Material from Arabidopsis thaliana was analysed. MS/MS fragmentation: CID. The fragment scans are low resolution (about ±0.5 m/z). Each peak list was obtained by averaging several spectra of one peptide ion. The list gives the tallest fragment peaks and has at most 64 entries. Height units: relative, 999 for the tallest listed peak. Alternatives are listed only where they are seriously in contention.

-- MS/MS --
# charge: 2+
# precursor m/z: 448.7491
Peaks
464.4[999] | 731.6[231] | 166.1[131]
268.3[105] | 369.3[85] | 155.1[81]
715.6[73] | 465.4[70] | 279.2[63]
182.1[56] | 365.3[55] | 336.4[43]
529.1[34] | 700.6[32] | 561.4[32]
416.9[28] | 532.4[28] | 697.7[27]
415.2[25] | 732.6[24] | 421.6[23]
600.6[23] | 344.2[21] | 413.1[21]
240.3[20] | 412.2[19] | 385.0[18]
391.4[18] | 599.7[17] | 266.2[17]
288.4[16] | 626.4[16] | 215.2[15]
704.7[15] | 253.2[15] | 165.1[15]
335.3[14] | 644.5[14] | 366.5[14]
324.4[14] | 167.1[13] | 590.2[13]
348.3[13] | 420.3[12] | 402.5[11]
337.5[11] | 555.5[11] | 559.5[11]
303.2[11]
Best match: VPPAVPGIM(ox)
Estimated probability: 99%
Could also be: nothing close
Bonds covered: 6 of 8
Ion assignments: 166.1 y1+; 279.2 y2+; 336.4 y3+; 365.3 b4+; 366.5 b4+ M+1; 464.4 b5+; 465.4 b5+ M+1; 532.4 y5+; 561.4 b6+; 600.6 b7-H2O+; 700.6 y7+; 731.6 b8+; 732.6 b8+ M+1